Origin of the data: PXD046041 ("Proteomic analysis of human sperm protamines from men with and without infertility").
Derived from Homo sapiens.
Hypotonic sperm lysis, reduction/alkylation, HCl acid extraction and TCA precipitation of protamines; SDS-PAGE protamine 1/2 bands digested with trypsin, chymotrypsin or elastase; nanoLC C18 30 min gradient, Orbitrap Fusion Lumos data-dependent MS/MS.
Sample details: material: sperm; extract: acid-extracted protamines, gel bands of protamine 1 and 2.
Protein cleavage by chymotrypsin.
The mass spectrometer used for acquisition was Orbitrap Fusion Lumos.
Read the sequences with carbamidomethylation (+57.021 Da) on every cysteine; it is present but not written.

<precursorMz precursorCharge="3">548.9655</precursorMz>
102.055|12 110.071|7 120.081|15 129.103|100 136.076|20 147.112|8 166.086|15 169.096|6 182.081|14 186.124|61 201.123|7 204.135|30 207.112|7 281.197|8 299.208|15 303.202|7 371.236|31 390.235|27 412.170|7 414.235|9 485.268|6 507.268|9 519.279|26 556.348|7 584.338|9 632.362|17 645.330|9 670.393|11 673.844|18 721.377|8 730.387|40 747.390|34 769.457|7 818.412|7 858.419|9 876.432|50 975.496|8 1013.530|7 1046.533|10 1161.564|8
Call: GKLGKDAVEDLESVGK (prob. 99%)
PTMs: none; Molecular formula: C70H121N19O26; Theoretical neutral mass: 1643.8730 Da; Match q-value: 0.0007; Source protein: Dermcidin (DCD, P81605); Location: 81-96; Residues whose order the peaks leave open: G1-K2
Interpreted peaks: 147.11 = y1, 204.14 = y2, 303.20 = y3, 390.24 = y4, 519.28 = y5, 632.36 = y6, 747.39 = y7, 876.43 = y8, 975.50 = y9, 1046.53 = y10, 1161.56 = y11, 645.33 = y12^2+, 673.84 = y13^2+, 730.39 = y14^2+, 186.12 = b2, 299.21 = b3, 670.39 = b7, 769.46 = b8, 1013.53 = b10, 507.27 = b10^2+, 721.38 = b14^2+, 129.10 = y1-H2O, 858.42 = y8-H2O, 169.10 = b2-NH3, 281.20 = b3-H2O, 414.24 = internal LGKD, 102.06 = immonium E